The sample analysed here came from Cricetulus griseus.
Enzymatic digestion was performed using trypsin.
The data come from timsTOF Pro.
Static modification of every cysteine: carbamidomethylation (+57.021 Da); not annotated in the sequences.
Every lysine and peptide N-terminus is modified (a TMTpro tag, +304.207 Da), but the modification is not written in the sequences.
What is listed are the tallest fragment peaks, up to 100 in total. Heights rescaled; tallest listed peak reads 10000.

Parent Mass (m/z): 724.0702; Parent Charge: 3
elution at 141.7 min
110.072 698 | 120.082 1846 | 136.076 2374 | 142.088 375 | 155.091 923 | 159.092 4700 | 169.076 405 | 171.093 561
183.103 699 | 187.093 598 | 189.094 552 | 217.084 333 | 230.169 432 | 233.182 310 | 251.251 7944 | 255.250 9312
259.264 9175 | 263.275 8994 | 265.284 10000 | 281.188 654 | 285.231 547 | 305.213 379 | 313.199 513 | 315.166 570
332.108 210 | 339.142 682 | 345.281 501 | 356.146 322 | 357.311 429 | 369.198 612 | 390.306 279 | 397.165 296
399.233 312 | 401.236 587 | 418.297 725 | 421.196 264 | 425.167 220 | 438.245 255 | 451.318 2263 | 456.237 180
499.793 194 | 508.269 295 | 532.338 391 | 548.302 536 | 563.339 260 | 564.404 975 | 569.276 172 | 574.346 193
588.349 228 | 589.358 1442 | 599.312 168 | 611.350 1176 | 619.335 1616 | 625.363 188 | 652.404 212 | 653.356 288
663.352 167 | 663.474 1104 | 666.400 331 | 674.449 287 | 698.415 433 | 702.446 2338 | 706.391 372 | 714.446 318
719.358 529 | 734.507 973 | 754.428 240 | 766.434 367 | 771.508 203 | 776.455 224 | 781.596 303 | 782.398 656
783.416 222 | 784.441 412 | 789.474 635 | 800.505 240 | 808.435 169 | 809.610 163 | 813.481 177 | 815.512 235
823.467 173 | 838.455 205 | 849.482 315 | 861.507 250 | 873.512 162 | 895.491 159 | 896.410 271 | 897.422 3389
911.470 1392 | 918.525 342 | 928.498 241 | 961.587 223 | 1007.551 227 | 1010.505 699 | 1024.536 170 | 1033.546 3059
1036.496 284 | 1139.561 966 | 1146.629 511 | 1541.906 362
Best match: INGLSEDLIWNCK
Chance of being right: 0.90
Modifications: only the fixed ones; Chemical formula: C84[13C]14H158N20[15N]4O28S; Theoretical neutral mass: 2169.1749 Da; Matched intensity: 20%; Stretches of unproven order: W10-N11
Labelled peaks: imm. W = 159.09, b7 = 1033.55, b4 = 702.45, y1 = 451.32, b3 = 589.36, y4 = 911.47, y2 = 611.35, b1 = 418.30, y10-H2O^2+ = 782.40, b5 = 789.47, b8 = 1146.63, b2 = 532.34, whole tag = 305.21, b6 = 918.53, a4 = 674.45, a1 = 390.31, y4^2+ = 456.24
Likely also present: ENAYDLEANLAVLK (3+), giving b2 = 548.30, y2 = 564.40, b3 = 619.34, y3 = 663.47, y4 = 734.51, b5 = 897.42, b6 = 1010.51